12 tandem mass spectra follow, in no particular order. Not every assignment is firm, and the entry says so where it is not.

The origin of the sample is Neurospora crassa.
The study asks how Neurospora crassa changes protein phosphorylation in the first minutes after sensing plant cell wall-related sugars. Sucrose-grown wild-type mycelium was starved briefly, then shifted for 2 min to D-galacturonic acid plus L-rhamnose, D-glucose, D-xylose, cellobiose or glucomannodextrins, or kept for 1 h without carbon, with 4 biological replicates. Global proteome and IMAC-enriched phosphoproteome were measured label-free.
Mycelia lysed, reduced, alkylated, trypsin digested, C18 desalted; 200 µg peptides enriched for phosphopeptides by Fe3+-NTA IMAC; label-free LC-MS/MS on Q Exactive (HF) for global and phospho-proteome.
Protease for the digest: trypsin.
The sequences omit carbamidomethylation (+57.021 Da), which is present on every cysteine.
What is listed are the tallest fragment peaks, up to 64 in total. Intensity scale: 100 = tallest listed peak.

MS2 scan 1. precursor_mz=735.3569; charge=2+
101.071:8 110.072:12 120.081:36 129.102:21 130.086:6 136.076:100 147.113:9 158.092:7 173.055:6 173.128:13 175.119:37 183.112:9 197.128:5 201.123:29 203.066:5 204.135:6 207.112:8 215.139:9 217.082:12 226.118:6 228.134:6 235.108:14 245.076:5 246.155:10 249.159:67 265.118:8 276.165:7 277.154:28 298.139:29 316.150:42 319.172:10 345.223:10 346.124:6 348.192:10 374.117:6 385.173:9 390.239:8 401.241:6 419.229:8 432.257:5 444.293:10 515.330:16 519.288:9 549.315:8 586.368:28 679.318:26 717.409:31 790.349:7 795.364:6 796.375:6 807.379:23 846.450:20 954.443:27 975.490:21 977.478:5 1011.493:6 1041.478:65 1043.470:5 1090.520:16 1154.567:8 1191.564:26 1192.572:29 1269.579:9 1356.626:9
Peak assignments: 175.119 y1, 319.172 y3, 432.257 y4, 519.288 y5, 679.318 y6, 807.379 y7, 954.443 y8, 1041.478 y9, 1154.567 y10, 1269.579 y11, 1356.626 y12, 201.123 b2, 316.150 b3, 158.092 y1-NH3, 790.349 y7-NH3, 183.112 b2-H2O, 298.139 b3-H2O, 173.128 a2, 348.192 int. ISF, 101.071 imm Q, 120.081 imm F
Best match: ISDISFQCSLGSR
Probability correct: 99%
Other contenders: n/a
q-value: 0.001
Protein: Elongation factor 3 (NCU07922, Q7S9Z6)

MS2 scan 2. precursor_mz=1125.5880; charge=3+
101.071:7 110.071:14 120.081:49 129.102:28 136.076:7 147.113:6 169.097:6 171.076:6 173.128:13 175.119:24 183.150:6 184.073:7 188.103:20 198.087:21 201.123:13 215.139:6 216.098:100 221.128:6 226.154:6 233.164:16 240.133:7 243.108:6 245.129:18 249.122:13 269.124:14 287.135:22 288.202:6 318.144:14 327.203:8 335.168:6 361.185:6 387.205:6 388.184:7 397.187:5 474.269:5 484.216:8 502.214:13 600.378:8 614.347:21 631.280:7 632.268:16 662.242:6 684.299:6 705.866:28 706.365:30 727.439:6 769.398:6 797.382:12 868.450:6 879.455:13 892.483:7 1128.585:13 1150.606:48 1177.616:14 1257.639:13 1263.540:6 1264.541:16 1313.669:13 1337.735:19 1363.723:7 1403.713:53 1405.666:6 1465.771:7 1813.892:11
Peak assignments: 175.119 y1, 600.378 y5, 892.483 y7, 1177.616 y10, 1403.713 y12, 1150.606 y20^2, 1257.639 y22^2, 1363.723 y24^2, 1465.771 y26^2, 216.098 b2, 287.135 b3, 388.184 b4, 198.087 b2-H2O, 269.124 b3-H2O, 484.216 b6-H2O, 631.280 b7-H2O, 632.268 b7-NH3, 188.103 a2, 226.154 int. PK, 245.129 int. PF, 327.203 int. QVV, 361.185 int. GGFV, 101.071 imm Q, 120.081 imm F, 136.076 imm Y
Best match: NTATGGFVLN[Deamidated]VPFLEGPKQPEGVEYEQVVVR
Probability correct: 80%
Other contenders: n/a

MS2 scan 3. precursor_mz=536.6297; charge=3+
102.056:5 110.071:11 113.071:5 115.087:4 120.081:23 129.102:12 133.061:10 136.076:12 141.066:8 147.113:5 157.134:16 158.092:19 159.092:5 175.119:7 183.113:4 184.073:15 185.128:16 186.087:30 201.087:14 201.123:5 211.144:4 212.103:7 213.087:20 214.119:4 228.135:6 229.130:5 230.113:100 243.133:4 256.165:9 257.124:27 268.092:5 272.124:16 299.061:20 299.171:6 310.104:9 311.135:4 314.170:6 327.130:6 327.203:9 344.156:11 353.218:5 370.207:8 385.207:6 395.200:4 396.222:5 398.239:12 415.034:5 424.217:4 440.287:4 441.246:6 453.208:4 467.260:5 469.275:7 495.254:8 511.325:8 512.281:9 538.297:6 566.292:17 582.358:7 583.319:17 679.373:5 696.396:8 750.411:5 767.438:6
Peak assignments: 133.061 y1, 230.113 y2, 344.156 y3, 186.087 b2, 257.124 b3, 370.207 b4, 441.246 b5, 512.281 b6, 583.319 b7, 696.396 b8, 767.438 b9, 212.103 y2-H2O, 213.087 y2-NH3, 327.130 y3-NH3, 424.217 b5-NH3, 495.254 b6-NH3, 566.292 b7-NH3, 679.373 b8-NH3, 750.411 b9-NH3, 158.092 a2, 229.130 a3, 157.134 int. AI-CO, 185.128 int. AI, 201.087 int. AE, 214.119 int. AAA, 228.135 int. IN, 256.165 int. AAI, 272.124 int. AEA, 299.171 int. AIN, 314.170 int. IAE, 327.203 int. AAIA, 385.207 int. AIAE, 396.222 int. AINP, 102.056 imm E
Best match: NAAIAAALAIAEAINPN
Probability correct: 99%
Other contenders: n/a
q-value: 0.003
Protein: Elongation factor 3 (NCU07922, Q7S9Z6)

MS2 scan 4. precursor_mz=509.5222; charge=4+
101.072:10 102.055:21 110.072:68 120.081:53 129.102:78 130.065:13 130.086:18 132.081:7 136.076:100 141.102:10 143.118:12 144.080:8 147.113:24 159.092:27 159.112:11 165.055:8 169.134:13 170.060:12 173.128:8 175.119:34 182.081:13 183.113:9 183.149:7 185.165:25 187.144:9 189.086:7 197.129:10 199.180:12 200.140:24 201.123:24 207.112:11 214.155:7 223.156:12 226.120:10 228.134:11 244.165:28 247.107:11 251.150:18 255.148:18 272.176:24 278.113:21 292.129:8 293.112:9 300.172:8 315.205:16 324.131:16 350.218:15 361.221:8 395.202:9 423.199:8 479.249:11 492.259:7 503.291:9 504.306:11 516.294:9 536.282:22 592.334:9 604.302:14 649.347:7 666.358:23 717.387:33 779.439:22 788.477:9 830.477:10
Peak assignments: 147.113 y1, 503.291 y4, 666.358 y5, 779.439 y6, 350.218 b3, 536.282 b5, 129.102 y1-H2O, 130.086 y1-NH3, 185.165 a2, 324.131 int. HAD, 423.199 int. VHAD, 102.055 imm E, 110.072 imm H, 136.076 imm Y
Best match: LVHADLSEYNILYNNKK via the M+1 peak
Probability correct: 85%
Other contenders: n/a
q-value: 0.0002
Protein: Serine/threonine-protein kinase RIO1 (stk-52, F5HB11)

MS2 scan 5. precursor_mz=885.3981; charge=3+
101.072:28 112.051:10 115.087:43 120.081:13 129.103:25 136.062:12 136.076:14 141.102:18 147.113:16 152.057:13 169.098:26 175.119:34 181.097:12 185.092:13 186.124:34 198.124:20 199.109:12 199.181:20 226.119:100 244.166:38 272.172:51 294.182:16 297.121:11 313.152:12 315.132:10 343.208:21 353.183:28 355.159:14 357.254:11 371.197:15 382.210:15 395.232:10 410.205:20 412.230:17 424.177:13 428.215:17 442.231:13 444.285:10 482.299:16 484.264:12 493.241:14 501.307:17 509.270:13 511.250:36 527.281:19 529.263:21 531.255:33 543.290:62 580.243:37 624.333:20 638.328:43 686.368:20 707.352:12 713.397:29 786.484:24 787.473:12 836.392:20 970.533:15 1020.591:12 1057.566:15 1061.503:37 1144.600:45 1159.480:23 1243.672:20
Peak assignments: 175.119 y1, 272.172 y2, 343.208 y3, 169.098 b2, 412.230 y4-H3PO4, 638.328 y6-H3PO4, 1159.480 y10-H3PO4, 580.243 y10-H3PO4^2, 141.102 a2, 101.072 imm Q
Best match: APTITIDTTAVSPQPQES[Phospho]PES[Phospho]APR via the M+1 peak
Probability correct: 85%
Other contenders: n/a
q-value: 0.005
Protein: Calcium-transporting ATPase (nca-2, Q1K6I5)

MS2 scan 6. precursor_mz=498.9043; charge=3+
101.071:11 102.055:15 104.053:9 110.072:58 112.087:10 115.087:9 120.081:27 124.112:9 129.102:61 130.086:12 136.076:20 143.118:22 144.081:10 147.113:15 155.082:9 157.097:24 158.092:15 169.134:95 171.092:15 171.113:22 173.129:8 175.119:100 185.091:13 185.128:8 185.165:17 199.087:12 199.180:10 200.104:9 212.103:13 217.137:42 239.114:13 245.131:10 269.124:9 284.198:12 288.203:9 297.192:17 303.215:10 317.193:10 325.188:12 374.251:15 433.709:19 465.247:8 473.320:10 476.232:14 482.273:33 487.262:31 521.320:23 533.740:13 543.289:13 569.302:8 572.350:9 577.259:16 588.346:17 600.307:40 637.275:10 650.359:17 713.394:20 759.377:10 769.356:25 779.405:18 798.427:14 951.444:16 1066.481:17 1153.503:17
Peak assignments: 175.119 y1, 303.215 y2, 374.251 y3, 521.320 y4, 650.359 y5, 779.405 y6, 951.444 y8, 476.232 y8^2, 1066.481 y9, 533.740 y9^2, 1153.503 y10, 577.259 y10^2, 245.131 b2, 158.092 y1-NH3, 217.137 a2, 102.055 imm E, 104.053 imm M, 112.087 imm R-NH3, 120.081 imm F
Best match: LMPSN[Deamidated]GDEEFAKR
Probability correct: 99%
Other contenders: n/a
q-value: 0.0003
Protein: UTP--glucose-1-phosphate uridylyltransferase (NCU02797, Q7SEL5)

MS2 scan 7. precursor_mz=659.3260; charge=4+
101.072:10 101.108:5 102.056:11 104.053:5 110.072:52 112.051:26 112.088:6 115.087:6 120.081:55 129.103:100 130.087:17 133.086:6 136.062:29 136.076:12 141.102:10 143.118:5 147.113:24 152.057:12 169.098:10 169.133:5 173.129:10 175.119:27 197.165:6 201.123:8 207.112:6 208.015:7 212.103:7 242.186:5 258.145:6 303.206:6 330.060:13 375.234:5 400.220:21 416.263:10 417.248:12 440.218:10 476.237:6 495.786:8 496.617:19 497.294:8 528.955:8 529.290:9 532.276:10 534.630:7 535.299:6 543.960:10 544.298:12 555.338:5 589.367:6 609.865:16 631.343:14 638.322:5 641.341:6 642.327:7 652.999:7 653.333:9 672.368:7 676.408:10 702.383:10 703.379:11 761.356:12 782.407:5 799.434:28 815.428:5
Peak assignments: 147.113 y1, 642.327 y6, 242.186 b2, 417.248 b8^2, 129.103 y1-H2O, 130.087 y1-NH3, 258.145 y2-H2O, 101.108 a1, 102.056 imm E, 110.072 imm H, 112.088 imm R-NH3, 136.076 imm Y
Best match: KIPRPPSGVY[Phospho]HTALDAHAASHAEK via the M+1 peak
Probability correct: 45%
Other contenders: KIPRPPSGVYHT[Phospho]ALDAHAASHAEK via the M+1 peak 10%

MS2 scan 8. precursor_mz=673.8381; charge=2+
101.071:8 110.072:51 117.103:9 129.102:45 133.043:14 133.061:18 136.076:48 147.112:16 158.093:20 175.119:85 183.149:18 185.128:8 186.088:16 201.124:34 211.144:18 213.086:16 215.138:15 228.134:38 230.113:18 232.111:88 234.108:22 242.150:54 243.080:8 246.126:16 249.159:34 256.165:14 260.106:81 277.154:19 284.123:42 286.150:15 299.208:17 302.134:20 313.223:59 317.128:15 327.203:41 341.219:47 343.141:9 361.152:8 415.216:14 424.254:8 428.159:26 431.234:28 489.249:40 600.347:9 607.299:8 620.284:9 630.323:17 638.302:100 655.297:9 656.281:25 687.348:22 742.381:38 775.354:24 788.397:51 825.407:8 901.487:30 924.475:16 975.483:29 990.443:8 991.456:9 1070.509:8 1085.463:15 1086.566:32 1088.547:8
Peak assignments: 175.119 y1, 630.323 y7, 687.348 y8, 788.397 y9, 901.487 y10, 1086.566 y12, 260.106 b2, 317.128 b3, 158.093 y1-NH3, 428.159 b4-NH3, 133.043 a1, 232.111 a2, 186.088 int. GGA, 228.134 int. AGV, 101.071 imm Q
Best match: CVGQLTGGGAGVNR via the M+1 peak
Probability correct: 99%
Other contenders: n/a
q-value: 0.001
Protein: mRNA export factor GLE1 (gle-1, Q1K841)

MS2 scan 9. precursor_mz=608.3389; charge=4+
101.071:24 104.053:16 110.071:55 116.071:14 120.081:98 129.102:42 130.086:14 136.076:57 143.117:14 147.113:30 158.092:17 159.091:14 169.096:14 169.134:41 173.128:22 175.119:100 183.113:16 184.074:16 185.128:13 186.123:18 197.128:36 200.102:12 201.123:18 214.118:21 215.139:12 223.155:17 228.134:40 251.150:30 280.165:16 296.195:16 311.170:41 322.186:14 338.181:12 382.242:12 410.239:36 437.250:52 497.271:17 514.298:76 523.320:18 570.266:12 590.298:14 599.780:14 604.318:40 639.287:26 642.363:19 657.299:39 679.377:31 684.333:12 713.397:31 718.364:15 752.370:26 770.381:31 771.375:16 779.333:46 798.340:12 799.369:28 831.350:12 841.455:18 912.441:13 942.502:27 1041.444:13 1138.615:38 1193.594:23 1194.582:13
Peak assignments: 175.119 y1, 514.298 y4, 642.363 y5, 713.397 y6, 841.455 y7, 942.502 y8, 1138.615 y10, 251.150 b2, 570.266 b5, 657.299 b6, 770.381 b7, 158.092 y1-NH3, 497.271 y4-NH3, 639.287 b6-H2O, 752.370 b7-H2O, 223.155 a2, 311.170 int. PVN, 410.239 int. PVNV, 523.320 int. PVNVI, 101.071 imm Q, 110.071 imm H, 120.081 imm F
Best match: HLGFDSIPVNVIPVTQAQPVE[Methyl]R
Probability correct: 85%
Other contenders: n/a
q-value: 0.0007
Protein: Small ribosomal subunit protein eS17 (rps-17, P27770)

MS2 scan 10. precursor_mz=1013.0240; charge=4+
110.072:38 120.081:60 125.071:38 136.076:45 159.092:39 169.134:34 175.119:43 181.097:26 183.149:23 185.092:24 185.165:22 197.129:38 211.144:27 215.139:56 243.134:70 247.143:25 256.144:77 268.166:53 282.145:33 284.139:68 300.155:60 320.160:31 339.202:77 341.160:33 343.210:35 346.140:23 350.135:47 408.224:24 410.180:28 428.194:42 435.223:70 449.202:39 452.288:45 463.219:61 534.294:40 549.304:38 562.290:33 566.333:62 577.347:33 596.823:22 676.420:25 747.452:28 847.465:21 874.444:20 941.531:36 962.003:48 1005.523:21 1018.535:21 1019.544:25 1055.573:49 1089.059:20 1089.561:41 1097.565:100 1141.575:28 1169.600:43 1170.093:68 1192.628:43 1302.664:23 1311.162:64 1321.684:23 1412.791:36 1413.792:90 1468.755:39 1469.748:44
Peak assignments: 175.119 y1, 577.347 y5, 676.420 y6, 747.452 y7, 941.531 y9, 1055.573 y10, 1192.628 y11, 596.823 y11^2, 1321.684 y12, 1468.755 y13, 962.003 y17^2, 1005.523 y18^2, 1097.565 y20^2, 1169.600 y22^2, 1311.162 y24^2, 874.444 y24^3, 243.134 b2, 300.155 b3, 463.219 b4, 562.290 b5, 1089.059 y20-NH3^2, 1302.664 y24-NH3^2, 282.145 b3-H2O, 215.139 a2, 435.223 a4, 534.294 a5, 169.134 int. VP-CO, 183.149 int. PL-CO, 185.092 int. SP, 197.129 int. VP, 211.144 int. PL, 256.144 int. PW-CO, 268.166 int. PVA, 284.139 int. PW, 320.160 int. GYV, 339.202 int. PVAA, 341.160 int. PWG, 350.135 int. EGY, 428.194 int. PWGS, 449.202 int. EGYV, 452.288 int. PVAAL, 566.333 int. PVAALN, 110.072 imm H, 120.081 imm F, 136.076 imm Y, 159.092 imm W, 1089.561 y20-NH3^2+i, 1170.093 y22^2+i, 1469.748 y13+i
Best match: LEGYVPVAALNPTTPWGSPSSPLMIFEHNGHAVAFLAR via the M+2 peak
Probability correct: 80%
Other contenders: LEGYVPVAALN[Deamidated]PTTPWGSPSSPLMIFEHNGHAVAFLAR via the M+1 peak 10%
Protein: S-methyl-5'-thioadenosine phosphorylase (NCU03963, Q7RZA5)

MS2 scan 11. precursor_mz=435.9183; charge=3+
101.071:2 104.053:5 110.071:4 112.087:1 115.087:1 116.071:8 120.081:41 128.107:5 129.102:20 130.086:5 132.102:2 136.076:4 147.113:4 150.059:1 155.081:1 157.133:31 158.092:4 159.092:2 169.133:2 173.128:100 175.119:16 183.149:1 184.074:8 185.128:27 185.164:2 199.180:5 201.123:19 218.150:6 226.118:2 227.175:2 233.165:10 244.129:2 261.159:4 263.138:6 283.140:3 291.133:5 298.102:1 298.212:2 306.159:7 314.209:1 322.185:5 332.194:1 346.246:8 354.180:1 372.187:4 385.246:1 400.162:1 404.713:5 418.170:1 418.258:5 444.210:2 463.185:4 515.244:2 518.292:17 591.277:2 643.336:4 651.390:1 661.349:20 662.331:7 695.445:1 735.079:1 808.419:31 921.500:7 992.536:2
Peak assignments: 147.113 y1, 218.150 y2, 346.246 y3, 518.292 y5, 661.349 y6, 808.419 y7, 404.713 y7^2, 921.500 y8, 992.536 y9, 201.123 b2, 314.209 b3, 385.246 b4, 129.102 y1-H2O, 130.086 y1-NH3, 643.336 y6-H2O, 173.128 a2, 157.133 int. LA-CO, 185.128 int. LA, 199.180 int. LL-CO, 227.175 int. LL, 233.165 int. IF-CO, 244.129 int. DK, 261.159 int. IF, 263.138 int. FE[Methyl]-CO, 291.133 int. FE[Methyl], 298.212 int. LLA, 332.194 int. AIF, 372.187 int. GDKA, 444.210 int. E[Methyl]GDK, 463.185 int. FE[Methyl]GD, 120.081 imm F
Best match: SLLAIFE[Methyl]GDKAK
Probability correct: 90%
Other contenders: n/a
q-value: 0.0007
Protein: Adenylate kinase (adk-1, Q9HE76)

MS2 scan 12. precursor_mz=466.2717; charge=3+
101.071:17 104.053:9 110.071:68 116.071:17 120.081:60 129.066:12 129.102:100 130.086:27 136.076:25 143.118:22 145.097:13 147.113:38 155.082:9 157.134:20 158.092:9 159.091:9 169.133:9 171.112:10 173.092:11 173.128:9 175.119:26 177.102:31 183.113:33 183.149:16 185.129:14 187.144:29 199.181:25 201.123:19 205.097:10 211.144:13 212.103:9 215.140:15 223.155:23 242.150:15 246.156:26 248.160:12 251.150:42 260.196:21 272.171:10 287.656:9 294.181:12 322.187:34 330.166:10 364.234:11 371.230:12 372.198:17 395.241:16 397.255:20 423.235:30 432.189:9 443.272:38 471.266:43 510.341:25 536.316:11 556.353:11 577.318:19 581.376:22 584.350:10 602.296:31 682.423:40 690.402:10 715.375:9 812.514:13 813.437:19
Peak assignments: 147.113 y1, 260.196 y2, 397.255 y3, 510.341 y4, 581.376 y5, 682.423 y6, 432.189 b3, 602.296 b5, 715.375 b6, 129.102 y1-H2O, 130.086 y1-NH3, 322.187 int. ALH, 364.234 int. LHI, 423.235 int. TALH, 110.071 imm H
Best match: CKE[Methyl]LGITALHIK
Probability correct: 75%
Other contenders: CK[Methyl]ELGITALHIK 15%
Protein: Small ribosomal subunit protein uS11 (rps-14, P19115)